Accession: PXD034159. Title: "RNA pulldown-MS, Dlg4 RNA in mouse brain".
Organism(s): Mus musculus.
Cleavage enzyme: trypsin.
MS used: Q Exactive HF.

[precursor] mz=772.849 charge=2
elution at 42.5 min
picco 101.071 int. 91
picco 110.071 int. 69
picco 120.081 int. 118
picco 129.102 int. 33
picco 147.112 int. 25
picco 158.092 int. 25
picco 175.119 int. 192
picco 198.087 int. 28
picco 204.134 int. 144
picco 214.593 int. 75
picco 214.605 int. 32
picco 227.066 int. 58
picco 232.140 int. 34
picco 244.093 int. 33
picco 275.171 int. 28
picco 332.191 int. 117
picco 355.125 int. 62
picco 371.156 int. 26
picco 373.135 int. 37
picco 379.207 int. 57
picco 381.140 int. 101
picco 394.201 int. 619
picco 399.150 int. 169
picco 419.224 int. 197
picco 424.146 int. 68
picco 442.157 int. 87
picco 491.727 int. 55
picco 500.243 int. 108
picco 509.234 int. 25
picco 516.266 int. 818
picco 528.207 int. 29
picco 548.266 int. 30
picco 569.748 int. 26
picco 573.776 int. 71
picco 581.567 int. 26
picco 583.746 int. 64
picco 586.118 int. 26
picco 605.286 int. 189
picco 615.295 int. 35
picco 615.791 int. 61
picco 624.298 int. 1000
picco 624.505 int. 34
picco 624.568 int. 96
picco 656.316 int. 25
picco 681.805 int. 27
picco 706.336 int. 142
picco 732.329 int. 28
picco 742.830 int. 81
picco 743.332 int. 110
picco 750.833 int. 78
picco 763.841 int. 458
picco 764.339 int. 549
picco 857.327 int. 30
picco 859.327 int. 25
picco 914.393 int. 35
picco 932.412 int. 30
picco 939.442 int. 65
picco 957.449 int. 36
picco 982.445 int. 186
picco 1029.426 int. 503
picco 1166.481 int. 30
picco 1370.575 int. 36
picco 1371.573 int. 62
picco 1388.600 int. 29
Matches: {"[Gln->pyro-Glu]-QADTFPDRDHFGR": "almost certain"}
Calculated monoisotopic mass: 1543.6804 Da
Intensity explained: 71%
Species: Mus musculus
Order not fixed by the main ion series: Q1-A2, P6-D7
Interpreted peaks: 175.119 = y1 | 232.140 = y2 | 379.207 = y3 | 516.266 = y4 | 394.201 = y6^2+ | 500.243 = y8^2+ | 573.776 = y9^2+ | 624.298 = y10^2+ | 681.805 = y11^2+ | 399.150 = b4 | 914.393 = b8 | 1029.426 = b9 | 1166.481 = b10 | 583.746 = b10^2+ | 1370.575 = b12 | 158.092 = y1-NH3 | 982.445 = y8-NH3 | 491.727 = y8-NH3^2+ | 615.295 = y10-H2O^2+ | 615.791 = y10-NH3^2+ | 381.140 = b4-H2O | 528.207 = b5-H2O | 371.156 = a4 | 763.841 = precursor-H2O^2+ | 764.339 = precursor-NH3^2+ | 101.071 = imm(Q) | 110.071 = imm(H) | 120.081 = imm(F)